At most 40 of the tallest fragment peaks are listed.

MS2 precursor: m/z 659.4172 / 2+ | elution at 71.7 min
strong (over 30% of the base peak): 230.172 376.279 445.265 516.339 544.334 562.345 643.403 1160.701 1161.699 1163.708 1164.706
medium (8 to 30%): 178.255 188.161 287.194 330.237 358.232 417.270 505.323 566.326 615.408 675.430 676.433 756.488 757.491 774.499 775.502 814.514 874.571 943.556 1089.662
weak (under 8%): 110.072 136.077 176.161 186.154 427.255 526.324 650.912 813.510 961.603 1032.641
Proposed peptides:
  [+229.1629]-GASVVIGEK[+229.1629], very strong
Formula: C53[13C]8H106N12[15N]2O17; Calculated monoisotopic mass: 1316.8069 Da; Matched intensity: 62%; Backbone bonds with an ion: 8 of 8; Order not fixed by the main ion series: none
What each peak is: y1 = 376.279, y2 = 505.323, y3 = 562.345, y4 = 675.430, y5 = 774.499, b1 = 287.194, b2 = 358.232, b3 = 445.265, b4 = 544.334, b5 = 643.403, b6 = 756.488, b7 = 813.510, b3-H2O = 427.255, b4-H2O = 526.324, a2 = 330.237, a3 = 417.270, a4 = 516.339, a5 = 615.408, whole tag = 230.172

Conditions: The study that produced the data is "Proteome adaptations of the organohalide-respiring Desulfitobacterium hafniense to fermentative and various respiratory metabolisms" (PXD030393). The biological source of the sample is Desulfitobacterium hafniense DCB-2. Sample conditions: strain: DCB-2; material: cells; extract: OFF-Gel peptide fraction; fraction: 07. Protease: trypsin. MS2 spectra: HCD, acquired on Orbitrap Fusion Lumos.